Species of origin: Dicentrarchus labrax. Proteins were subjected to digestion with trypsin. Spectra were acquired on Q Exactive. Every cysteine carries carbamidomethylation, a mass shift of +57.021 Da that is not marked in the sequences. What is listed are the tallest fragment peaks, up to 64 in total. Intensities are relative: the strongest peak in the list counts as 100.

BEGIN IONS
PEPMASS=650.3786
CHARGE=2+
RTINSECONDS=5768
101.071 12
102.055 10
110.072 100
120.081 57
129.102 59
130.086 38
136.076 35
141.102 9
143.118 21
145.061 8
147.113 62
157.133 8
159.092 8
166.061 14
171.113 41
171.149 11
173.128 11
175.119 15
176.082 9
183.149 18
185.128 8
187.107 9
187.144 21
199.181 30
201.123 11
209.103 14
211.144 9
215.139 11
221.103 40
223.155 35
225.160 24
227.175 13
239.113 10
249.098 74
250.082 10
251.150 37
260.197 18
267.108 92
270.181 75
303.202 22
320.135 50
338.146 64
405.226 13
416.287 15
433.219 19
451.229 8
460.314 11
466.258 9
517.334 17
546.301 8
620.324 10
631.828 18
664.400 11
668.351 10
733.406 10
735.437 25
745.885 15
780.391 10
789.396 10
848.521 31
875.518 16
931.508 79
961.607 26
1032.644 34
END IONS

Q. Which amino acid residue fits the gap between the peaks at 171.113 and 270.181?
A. The gap equals 99.068 and corresponds to valine (V), which has a residue mass of 99.068.

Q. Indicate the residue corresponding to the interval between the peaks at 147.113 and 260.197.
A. Taking the difference yields 113.084, in agreement with leucine or isoleucine (L/I), residue mass 113.084.

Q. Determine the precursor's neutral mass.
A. Neutral mass: 1298.743 Da; formula: (m/z − 1.00728) × 2.

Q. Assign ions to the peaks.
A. [(129.102, "y1-H2O+"), (130.086, "y1-NH3+"), (143.118, "a2+"), (147.113, "y1+"), (171.113, "b2+"), (260.197, "y2+"), (270.181, "b3+"), (466.258, "y9++"), (620.324, "y6+"), (733.406, "y7+"), (931.508, "y9+")]

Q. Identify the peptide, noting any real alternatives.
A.
- GLVVPTLGTDSLK	95%
Likely interfering peptide: EHALLAFTLGVK (2+), giving b2+ 267.108, y3+ 303.202, b3+ 338.146, y4+ 416.287, b4+ 451.229, y5+ 517.334, y6+ 664.400, y7+ 735.437, y8+ 848.521, y9+ 961.607, y10+ 1032.644